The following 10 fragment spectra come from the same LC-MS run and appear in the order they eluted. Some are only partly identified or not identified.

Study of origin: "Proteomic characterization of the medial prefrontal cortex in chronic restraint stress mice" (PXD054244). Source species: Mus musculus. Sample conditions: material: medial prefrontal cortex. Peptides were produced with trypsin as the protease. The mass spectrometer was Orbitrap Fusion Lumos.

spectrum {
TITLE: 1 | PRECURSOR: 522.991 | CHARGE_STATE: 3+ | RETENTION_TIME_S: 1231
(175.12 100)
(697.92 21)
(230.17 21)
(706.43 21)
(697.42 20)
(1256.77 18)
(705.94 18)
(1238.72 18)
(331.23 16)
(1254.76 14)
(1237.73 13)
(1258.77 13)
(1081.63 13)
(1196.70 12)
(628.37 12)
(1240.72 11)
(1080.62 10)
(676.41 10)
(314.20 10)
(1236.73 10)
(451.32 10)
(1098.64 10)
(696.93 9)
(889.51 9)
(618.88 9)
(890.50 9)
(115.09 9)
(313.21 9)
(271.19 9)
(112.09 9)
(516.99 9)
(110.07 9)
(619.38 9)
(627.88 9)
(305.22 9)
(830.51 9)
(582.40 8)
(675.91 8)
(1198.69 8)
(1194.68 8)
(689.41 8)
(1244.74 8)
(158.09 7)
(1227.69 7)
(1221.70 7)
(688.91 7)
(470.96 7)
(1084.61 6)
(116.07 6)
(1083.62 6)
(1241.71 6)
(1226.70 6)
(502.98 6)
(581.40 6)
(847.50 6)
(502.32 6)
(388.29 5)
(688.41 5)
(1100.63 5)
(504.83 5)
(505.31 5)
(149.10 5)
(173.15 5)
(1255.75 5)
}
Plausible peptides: {"[+304.2071]-K[+304.2071]AAELDRR": "moderate"}
Peaks accounted for:
112.09  immonium R-NH3
158.09  y1-NH3
175.12  y1
305.22  tag ion
313.21  y2-H2O
314.20  y2-NH3
331.23  y2
504.83  b4(2+)
516.99  prec-H2O(3+)
618.88  b6(2+)
688.41  b7-NH3(2+)
688.91  b7-NH3(2+) iso1
689.41  b7-NH3(2+) iso2
696.93  b7(2+)
1236.73  b6
1237.73  b6 iso1
1238.72  b6 iso2

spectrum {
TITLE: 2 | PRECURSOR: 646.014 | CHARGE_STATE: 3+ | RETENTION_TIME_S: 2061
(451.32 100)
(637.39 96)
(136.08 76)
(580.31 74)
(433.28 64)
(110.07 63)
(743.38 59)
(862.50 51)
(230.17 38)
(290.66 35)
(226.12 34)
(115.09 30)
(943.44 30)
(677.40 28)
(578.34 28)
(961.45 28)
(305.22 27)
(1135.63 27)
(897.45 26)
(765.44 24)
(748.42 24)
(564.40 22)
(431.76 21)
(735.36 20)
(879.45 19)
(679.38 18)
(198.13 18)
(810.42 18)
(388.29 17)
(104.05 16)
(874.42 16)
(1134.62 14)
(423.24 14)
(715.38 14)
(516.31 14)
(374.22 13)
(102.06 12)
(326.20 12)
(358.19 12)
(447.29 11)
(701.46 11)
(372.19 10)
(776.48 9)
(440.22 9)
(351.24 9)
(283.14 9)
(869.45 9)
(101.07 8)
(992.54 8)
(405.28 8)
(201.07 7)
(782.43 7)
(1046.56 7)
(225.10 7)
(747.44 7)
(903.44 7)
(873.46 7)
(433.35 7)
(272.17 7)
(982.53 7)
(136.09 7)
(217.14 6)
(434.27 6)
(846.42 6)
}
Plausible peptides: {"[+304.2071]-QM[+15.9949]YMSLPQGEK[+304.2071]": "very high"}
Peaks accounted for:
101.07  immonium Q
102.06  immonium E
104.05  immonium M
136.08  immonium Y
198.13  internal PQ-CO
226.12  internal PQ
283.14  internal PQG
305.22  tag ion
374.22  y4-H2O(2+)
405.28  a1
423.24  y5-NH3(2+)
431.76  y5(2+)
433.28  b1
451.32  y1
516.31  b2-CH4SO
580.31  b2
637.39  y3
679.38  b3-CH4SO
715.38  a3
743.38  b3
747.44  y4-H2O
748.42  y4-NH3
765.44  y4
810.42  b4-CH4SO
846.42  a4
862.50  y5
874.42  b4
897.45  b5-CH4SO
943.44  b5-H2O
961.45  b5

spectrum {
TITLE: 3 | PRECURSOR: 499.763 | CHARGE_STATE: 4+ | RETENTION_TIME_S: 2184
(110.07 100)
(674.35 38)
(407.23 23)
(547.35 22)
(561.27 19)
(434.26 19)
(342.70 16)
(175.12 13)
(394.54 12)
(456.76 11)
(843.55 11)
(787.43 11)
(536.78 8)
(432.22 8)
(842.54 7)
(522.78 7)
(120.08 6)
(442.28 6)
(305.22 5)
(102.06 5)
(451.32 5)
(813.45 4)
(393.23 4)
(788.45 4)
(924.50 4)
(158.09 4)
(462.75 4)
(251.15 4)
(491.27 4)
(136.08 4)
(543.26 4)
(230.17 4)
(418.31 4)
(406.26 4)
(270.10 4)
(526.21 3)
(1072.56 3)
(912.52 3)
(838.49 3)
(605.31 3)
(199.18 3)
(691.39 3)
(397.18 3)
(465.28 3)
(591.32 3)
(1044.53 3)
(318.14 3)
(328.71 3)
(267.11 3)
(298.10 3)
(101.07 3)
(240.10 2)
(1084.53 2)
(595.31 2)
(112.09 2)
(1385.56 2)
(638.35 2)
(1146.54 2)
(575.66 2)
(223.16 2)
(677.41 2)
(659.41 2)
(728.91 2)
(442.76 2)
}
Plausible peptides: {"[+304.2071]-ELHEVC[+57.0215]HLLEQER": "very high"}
Peaks accounted for:
101.07  immonium Q
102.06  immonium E
110.07  immonium H
112.09  immonium R-NH3
158.09  y1-NH3
175.12  y1
223.16  internal LH-CO
251.15  internal LH
267.11  internal HE
270.10  internal C[+57.0215]H-CO
298.10  internal C[+57.0215]H
305.22  tag ion
342.70  b3(2+)
406.26  a1
407.23  b4(2+)
432.22  y3
434.26  b1
456.76  b5(2+)
462.75  y7(2+)
526.21  internal HEVC[+57.0215]
536.78  b6(2+)
543.26  y4-H2O
547.35  b2
561.27  y4
605.31  b7(2+)
674.35  y5
787.43  y6
813.45  b4
912.52  b5
924.50  y7
1072.56  b6
1084.53  y8

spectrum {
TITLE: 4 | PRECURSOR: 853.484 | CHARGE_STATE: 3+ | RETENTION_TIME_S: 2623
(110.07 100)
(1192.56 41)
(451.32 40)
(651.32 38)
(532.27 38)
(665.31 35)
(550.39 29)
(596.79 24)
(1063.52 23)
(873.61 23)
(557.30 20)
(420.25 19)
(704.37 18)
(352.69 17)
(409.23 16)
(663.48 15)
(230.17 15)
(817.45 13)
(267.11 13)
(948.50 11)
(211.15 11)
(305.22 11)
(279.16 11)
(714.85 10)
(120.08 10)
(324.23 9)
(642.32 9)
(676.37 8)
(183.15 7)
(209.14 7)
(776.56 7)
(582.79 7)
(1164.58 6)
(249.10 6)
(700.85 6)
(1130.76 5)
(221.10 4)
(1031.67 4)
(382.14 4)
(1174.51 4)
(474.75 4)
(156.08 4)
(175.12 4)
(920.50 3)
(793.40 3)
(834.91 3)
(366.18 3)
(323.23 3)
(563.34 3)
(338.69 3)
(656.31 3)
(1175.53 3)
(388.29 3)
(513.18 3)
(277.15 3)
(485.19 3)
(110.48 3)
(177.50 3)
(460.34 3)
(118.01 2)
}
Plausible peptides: {"[+304.2071]-DHFLMDEHVVGTPLLVK[+304.2071]": "very high"}
Peaks accounted for:
110.07  immonium H
120.08  immonium F
183.15  internal PL-CO
211.15  internal PL
249.10  internal EH-H2O
267.11  internal EH
279.16  b2(2+)
305.22  tag ion
324.23  internal PLL
352.69  b3(2+)
366.18  internal EHV
382.14  internal DEH
409.23  b4(2+)
420.25  b1
451.32  y1
474.75  b5(2+)
513.18  internal MDEH
532.27  b6(2+)
550.39  y2
557.30  b2
596.79  b7(2+)
656.31  b8-H2O(2+)
663.48  y3
665.31  b8(2+)
676.37  a3
704.37  b3
714.85  b9(2+)
776.56  y4
817.45  b4
873.61  y5
920.50  a5
948.50  b5
1031.67  y7
1063.52  b6
1130.76  y8
1164.58  a7
1192.56  b7

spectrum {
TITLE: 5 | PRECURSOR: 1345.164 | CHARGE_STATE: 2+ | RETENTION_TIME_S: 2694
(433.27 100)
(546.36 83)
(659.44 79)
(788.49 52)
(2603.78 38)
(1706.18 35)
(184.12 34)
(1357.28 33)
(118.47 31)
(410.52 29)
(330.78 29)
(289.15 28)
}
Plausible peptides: {"[+304.2071]-QLIEPVQYDEQGMAFSTSEGR": "low"}
Peaks accounted for:
433.27  b1
546.36  b2
659.44  b3
788.49  b4

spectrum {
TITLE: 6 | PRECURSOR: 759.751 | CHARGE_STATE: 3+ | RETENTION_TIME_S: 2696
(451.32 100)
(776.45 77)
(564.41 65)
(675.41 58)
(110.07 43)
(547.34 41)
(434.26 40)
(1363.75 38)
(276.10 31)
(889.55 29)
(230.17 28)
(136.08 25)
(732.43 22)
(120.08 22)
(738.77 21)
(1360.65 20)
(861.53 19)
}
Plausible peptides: {"[+304.2071]-EIQTIM[+15.9949]QFGDTEIK[+304.2071]": "very high"}
Peaks accounted for:
120.08  immonium F
276.10  internal M[+15.9949]Q
434.26  b1
451.32  y1
547.34  b2
564.41  y2
675.41  b3
776.45  b4
889.55  b5

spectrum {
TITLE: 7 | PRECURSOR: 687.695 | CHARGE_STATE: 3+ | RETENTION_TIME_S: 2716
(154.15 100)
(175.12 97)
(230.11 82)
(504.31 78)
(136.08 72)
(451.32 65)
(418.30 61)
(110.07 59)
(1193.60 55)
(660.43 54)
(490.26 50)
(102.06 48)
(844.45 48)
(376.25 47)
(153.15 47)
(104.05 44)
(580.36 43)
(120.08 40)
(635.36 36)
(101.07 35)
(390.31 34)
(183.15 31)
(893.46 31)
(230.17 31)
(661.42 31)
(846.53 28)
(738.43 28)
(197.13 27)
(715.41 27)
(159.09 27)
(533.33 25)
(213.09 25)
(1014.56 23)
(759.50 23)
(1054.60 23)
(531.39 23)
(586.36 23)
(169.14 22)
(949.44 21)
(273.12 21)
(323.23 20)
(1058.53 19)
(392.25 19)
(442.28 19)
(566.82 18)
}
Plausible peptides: {"[+304.2071]-AQMEENPLEENILAR": "very high"}
Peaks accounted for:
101.07  immonium Q
102.06  immonium E
104.05  immonium M
175.12  y1
376.25  b1
504.31  b2
635.36  b3
715.41  y6
844.45  y7
893.46  b5
1054.60  y9

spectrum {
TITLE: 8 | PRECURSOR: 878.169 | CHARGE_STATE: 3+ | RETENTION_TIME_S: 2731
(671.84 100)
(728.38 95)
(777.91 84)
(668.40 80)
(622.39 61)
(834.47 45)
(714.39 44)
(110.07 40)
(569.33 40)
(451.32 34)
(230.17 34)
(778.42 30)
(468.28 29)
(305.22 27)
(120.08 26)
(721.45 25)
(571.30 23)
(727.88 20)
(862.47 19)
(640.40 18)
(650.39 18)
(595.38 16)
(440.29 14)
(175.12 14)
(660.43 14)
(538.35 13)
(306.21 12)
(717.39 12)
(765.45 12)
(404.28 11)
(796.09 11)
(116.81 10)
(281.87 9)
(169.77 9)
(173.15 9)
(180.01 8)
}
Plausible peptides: {"[+304.2071]-ELRDHADSNIVIMLVGNK[+304.2071]": "high"}
Peaks accounted for:
110.07  immonium H
305.22  tag ion
440.29  internal NIVI
451.32  y1
571.30  b7(2+)
622.39  y3
671.84  b9(2+)
721.45  y4
728.38  b10(2+)
777.91  b11(2+)
834.47  b12(2+)

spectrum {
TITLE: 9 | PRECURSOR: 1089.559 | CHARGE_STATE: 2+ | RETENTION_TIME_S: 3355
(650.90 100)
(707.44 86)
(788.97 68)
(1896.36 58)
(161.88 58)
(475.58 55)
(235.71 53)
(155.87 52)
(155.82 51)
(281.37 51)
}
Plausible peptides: {"[+304.2071]-SSQELLDC[+57.0215]SM[+15.9949]QQK[+304.2071]": "low"}
Peaks accounted for:
707.44  y3

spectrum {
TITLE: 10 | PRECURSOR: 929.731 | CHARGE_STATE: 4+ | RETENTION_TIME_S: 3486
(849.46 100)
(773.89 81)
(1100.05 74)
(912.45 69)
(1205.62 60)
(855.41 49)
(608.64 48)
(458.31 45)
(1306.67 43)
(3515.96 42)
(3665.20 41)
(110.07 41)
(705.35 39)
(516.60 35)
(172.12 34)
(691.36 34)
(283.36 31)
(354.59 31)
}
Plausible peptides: {"[+304.2071]-LHDSISEEGHHYLIFDLVTGGELFEDIVAR": "low"}
Peaks accounted for:
110.07  immonium H
458.31  y4
705.35  b10(2+)
773.89  b11(2+)
849.46  y7
855.41  b12(2+)
1205.62  y11
1306.67  y12